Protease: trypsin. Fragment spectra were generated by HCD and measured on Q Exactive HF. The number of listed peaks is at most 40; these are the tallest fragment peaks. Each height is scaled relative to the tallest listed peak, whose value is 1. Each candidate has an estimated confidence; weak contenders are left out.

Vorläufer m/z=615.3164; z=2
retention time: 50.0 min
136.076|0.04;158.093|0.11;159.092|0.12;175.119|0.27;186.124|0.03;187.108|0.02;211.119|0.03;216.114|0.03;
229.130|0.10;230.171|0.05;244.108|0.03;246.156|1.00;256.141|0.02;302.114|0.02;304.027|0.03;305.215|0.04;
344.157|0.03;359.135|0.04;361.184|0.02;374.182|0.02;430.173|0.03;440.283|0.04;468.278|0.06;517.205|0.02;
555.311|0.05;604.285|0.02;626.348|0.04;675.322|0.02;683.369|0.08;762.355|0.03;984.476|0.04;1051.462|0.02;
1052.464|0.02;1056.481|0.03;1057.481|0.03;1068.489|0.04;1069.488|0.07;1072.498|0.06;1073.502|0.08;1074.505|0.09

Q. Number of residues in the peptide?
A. Length: 8 residues.

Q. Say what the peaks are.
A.
y(1) +R: 175.119
y(2) +A: 246.156
y(3) +D: 361.184
y(5) +GW: 604.285
y(6) +A: 675.322
y(7) +S: 762.355
b(1) +[TMTpro]-Y: 468.278
b(2) +S: 555.311
b(3) +A: 626.348
b(4) +G: 683.369
b(6) +WD: 984.476
y(1)-17: 158.093
y(2)-17: 229.130
y(3)-17: 344.157
a(1): 440.283
internal-GW-28: 216.114
internal-GW: 244.108
internal-WD: 302.114
internal-GWD: 359.135
internal-AGWD: 430.173
imm. Y: 136.076
imm. W: 159.092
intact tag: 305.215

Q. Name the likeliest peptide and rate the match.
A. [TMTpro]-YSAGWDAR
Estimated confidence: very strong, 99%
Close rivals: none close